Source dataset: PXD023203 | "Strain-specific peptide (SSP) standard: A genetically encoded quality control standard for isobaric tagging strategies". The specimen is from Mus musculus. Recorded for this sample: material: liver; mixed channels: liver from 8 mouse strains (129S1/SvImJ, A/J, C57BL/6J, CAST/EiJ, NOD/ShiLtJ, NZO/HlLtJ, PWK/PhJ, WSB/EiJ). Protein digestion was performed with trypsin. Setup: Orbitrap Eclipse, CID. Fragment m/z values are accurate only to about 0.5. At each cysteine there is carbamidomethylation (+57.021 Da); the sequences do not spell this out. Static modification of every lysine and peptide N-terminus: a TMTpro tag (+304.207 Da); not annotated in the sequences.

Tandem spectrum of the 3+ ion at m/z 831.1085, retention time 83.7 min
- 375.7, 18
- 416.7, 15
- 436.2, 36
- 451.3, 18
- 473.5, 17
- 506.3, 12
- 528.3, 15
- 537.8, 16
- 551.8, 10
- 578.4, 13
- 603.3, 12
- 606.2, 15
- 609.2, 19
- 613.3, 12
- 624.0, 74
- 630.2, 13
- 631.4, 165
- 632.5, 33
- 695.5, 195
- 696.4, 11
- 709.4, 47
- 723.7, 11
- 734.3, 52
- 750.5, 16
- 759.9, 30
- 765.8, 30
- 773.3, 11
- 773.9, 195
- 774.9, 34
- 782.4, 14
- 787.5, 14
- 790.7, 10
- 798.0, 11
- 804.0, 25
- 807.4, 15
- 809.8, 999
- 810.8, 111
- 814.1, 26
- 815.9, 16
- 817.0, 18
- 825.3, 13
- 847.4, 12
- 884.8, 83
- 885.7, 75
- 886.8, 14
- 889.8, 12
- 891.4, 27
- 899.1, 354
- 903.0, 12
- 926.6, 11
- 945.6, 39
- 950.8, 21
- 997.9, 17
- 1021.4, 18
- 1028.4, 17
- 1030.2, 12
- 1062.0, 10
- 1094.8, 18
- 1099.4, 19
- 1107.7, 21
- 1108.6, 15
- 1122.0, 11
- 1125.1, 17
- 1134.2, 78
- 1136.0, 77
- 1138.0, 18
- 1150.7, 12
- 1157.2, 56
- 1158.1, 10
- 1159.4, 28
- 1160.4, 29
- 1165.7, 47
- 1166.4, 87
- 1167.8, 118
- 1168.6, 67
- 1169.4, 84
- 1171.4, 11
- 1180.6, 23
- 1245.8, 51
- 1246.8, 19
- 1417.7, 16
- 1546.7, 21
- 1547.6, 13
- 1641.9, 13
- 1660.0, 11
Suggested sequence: MGLQINFHGDELHPM(ox)K
Confidence: 0.99
Mods: oxidation on M15
Chemical formula: C98[13C]14H177N25[15N]4O30S2
Share of listed intensity explained: 26%
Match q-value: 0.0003
Organism: Mus musculus
Order not shown by the fragments: G2-Q4, I5-N6, F7-H8, G9-D10, L12-H13, P14-K16
Identified fragments: 695.5 y3, 945.6 y5, 765.8 y10^2, 436.2 b1, 734.3 b4, 1245.8 b8, 709.4 b10^2, 1546.7 b11, 773.9 b11^2, 899.1 b13^2, 814.1 y11-H2O^2, 696.4 y3 isotope, 1547.6 b11 isotope